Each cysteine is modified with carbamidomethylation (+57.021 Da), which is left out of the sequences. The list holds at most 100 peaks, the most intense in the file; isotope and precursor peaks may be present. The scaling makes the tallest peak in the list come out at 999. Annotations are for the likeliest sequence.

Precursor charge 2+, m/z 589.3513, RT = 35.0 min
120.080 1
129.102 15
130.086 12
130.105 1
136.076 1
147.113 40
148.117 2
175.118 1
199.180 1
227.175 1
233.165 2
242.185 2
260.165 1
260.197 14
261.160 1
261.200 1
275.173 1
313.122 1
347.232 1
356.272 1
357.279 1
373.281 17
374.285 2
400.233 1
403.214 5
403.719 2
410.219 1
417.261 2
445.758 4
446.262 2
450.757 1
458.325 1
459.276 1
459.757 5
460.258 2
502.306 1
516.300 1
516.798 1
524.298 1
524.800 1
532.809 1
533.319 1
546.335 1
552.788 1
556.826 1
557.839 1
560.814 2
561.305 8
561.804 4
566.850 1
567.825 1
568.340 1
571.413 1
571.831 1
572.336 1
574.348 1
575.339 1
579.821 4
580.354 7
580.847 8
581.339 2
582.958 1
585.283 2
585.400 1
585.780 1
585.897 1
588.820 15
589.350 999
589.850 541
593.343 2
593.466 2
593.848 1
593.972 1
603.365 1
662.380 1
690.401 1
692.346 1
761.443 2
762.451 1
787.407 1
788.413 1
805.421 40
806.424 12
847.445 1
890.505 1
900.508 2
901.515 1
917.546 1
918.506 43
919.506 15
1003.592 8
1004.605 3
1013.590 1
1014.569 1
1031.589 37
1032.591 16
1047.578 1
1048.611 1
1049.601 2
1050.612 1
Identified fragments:
ion	m/z
p^2	589.350
p^2 13C	589.850
b_8	918.506
y_1	147.113
b_7	805.421
b_9	1031.589
y_3	373.281
b_9 13C	1032.591
b_8 13C	919.506
y_1-18	129.102
y_2	260.197
y_1-17	130.086
b_7 13C	806.424
a_9	1003.592
b_8^2	459.757
b_7^2	403.214
b_3	417.261
y_7	761.443
y_3 13C	374.285
b_8^2 13C	460.258
a_2	233.165
y_2-18	242.185
y_1 13C	148.117
y_2 13C	261.200
y_5	575.339
b_9^2	516.300
LI-28 internal	199.180
y_1-18 13C	130.105
imm F	120.080
y_8	917.546
y_9^2	532.809
LI internal	227.175
y_9-17^2	524.298
b_5	603.365
b_3-17	400.233
b_2	261.160
a_8	890.505
b_6	690.401
b_9^2 13C	516.798
y_7 13C	762.451
y_9-17^2 13C	524.800
b_7-18	787.407
y_8^2	459.276
b_7-18 13C	788.413
y_9-17	1047.578
b_9-17	1014.569
b_9-18	1013.590
Top candidate: IFRVSSDLIK
Match confidence: firm
Calculated mass: 1176.6867 Da; Precursor mass error: +1.2 ppm; Explained intensity: 95%; Bond coverage: 8 of 9; Measured neutral mass: 1176.688 Da; Order not fixed by the main ion series: V4-S5

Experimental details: Recorded for this sample: run type: standard. Fragmented by HCD. The sample consists of synthetic peptides.